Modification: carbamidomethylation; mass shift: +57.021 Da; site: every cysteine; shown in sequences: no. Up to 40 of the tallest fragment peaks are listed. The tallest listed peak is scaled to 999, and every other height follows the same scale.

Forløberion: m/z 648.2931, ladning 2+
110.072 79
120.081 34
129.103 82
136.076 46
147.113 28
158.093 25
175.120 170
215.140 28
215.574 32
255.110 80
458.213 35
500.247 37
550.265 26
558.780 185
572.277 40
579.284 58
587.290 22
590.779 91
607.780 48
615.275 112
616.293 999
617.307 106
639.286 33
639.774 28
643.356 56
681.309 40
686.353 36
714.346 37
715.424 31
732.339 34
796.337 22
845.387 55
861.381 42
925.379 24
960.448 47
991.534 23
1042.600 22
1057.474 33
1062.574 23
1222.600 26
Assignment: DRVEDVM(ox)MER - low, 50%; DRVEDVMM(ox)ER - low, 50%
Measured neutral mass: 1294.572 Da
Fragment annotation (first sequence): 616.293 -> prec-CH4SO++; 558.780 -> y9-CH4SO++; 175.120 -> y1; 615.275 -> b5; 617.307 -> y5-CH4SO; 590.779 -> y9++; 255.110 -> b2-NH3; 960.448 -> y8-CH4SO; 861.381 -> b7; 681.309 -> y5; 714.346 -> b6; 500.247 -> b4; 686.353 -> a6; 732.339 -> y6-CH4SO; 639.286 -> prec-H2O++; 1057.474 -> b9-CH4SO; 639.774 -> prec-NH3++; 158.093 -> y1-NH3; 925.379 -> y7; 796.337 -> y6

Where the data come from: The material is from Homo sapiens. Recorded for this sample: material: integrin adhesion complexes from keratinocytes; time: 72 h culture; extract: DTBP-crosslinked integrin adhesion complex isolation, in-gel trypsin digestion. Digestion protease: trypsin. The spectra were recorded on Q Exactive HF.